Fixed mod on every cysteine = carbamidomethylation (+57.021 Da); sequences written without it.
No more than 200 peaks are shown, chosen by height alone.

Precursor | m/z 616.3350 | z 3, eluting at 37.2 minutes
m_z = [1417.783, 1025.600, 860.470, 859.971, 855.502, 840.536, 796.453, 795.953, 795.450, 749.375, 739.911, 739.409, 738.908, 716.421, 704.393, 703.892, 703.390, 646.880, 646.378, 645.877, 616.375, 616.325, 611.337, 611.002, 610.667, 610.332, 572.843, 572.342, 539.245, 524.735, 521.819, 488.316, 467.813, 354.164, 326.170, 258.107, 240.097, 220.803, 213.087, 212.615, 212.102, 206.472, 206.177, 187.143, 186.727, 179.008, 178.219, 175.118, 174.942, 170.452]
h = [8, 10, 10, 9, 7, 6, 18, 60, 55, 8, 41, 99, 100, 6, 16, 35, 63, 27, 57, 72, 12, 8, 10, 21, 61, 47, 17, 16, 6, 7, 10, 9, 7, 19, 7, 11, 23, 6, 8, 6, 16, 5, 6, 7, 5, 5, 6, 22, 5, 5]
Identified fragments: 175.118 y1 | 488.316 y4 | 716.421 y6 | 521.819 y9^2 | 572.342 y10^2 | 645.877 y11^2 | 703.390 y12^2 | 738.908 y13^2 | 795.450 y14^2 | 859.971 y15^2 | 258.107 b2 | 855.502 y7-NH3 | 1025.600 y9-NH3 | 240.097 b2-H2O | 354.164 b3-NH3 | 539.245 b5-H2O | 610.332 precursor-H2O^3 | 572.843 y10^2 iso1 | 610.667 precursor-H2O^3 iso1 | 611.002 precursor-H2O^3 iso2 | 611.337 precursor-H2O^3 iso3 | 646.378 y11^2 iso1 | 646.880 y11^2 iso2 | 703.892 y12^2 iso1 | 704.393 y12^2 iso2 | 739.409 y13^2 iso1 | 739.911 y13^2 iso2 | 795.953 y14^2 iso1 | 796.453 y14^2 iso2 | 860.470 y15^2 iso1
Proposed sequence: QEIADFTGLRVETVIR - high
Chemical formula: C81H135N23O26; Monoisotopic mass: 1845.9949 Da; Bond coverage: 10 of 15; Protein's organism: Flavobacterium johnsoniae

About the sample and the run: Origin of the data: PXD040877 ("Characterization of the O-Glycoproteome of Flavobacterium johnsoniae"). The sample was taken from Flavobacterium johnsoniae UW101. Experimental condition: strain: UW101; material: soluble fraction; extract: SDS-PAGE gel bands, trypsin digest. Proteins were cut into peptides with trypsin. Data were collected on Orbitrap Fusion Lumos.